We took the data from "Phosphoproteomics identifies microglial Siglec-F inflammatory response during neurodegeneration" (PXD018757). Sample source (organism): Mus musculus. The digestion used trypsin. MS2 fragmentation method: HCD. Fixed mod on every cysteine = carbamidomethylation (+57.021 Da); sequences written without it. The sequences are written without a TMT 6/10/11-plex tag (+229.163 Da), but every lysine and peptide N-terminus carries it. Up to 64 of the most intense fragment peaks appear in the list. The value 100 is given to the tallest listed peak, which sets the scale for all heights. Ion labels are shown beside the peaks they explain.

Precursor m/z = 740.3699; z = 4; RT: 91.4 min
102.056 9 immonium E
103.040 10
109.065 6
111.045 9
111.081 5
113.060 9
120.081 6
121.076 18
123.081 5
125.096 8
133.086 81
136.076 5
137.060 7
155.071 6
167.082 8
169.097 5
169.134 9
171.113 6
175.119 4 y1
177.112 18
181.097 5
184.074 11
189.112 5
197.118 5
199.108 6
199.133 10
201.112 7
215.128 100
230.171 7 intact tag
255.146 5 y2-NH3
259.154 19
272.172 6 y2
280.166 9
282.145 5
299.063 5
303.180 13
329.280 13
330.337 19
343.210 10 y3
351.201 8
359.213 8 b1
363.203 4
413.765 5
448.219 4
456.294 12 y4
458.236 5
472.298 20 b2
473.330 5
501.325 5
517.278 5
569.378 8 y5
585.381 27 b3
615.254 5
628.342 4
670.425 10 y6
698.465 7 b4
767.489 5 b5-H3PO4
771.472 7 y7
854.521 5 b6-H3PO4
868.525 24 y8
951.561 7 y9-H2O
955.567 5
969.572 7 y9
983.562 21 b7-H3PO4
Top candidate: ELILS(ph)SEPS(ph)PAVT(ph)PVTPTTLIAPR, probability 45%; alternatively ELILSS(ph)EPS(ph)PAVT(ph)PVTPTTLIAPR, probability 25%; alternatively ELILSSEPS(ph)PAVT(ph)PVT(ph)PTTLIAPR, probability 5%; alternatively ELILS(ph)SEPSPAVT(ph)PVT(ph)PTTLIAPR, probability 5%
Protein match: Sorting nexin-2 (Snx2, Q9CWK8) | Precursor neutral mass: 2957.450 Da